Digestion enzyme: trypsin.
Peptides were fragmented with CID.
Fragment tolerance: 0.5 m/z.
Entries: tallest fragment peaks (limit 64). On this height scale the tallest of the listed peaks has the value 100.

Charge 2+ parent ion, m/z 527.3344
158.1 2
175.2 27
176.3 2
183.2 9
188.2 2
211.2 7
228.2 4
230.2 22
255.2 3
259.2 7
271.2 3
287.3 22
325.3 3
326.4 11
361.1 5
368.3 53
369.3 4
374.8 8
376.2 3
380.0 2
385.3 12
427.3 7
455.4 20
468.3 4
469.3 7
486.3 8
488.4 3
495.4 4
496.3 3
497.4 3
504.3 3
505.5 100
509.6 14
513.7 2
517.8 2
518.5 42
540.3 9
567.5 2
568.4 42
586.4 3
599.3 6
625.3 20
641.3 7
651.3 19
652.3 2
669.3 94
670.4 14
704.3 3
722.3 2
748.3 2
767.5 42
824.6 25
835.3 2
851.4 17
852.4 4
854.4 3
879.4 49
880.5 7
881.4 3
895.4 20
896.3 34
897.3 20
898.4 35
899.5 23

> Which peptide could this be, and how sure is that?
(+229.16)-GPALTPIR (prob. 99%)

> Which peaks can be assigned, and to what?
158.1 = y1-NH3 | 175.2 = y1 | 259.2 = a1 | 271.2 = y2-NH3 | 287.3 = b1 | 368.3 = y3-NH3 | 369.3 = y3-NH3 iso1 | 385.3 = y3 | 427.3 = a3 | 455.4 = b3 | 468.3 = y4-H2O | 469.3 = y4-NH3 | 486.3 = y4 | 518.5 = precursor-H2O^2 | 568.4 = b4 | 599.3 = y5 | 767.5 = y7

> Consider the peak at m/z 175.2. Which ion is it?
m/z 175.2 corresponds to y1, i.e. the last residue (R), charge 1+.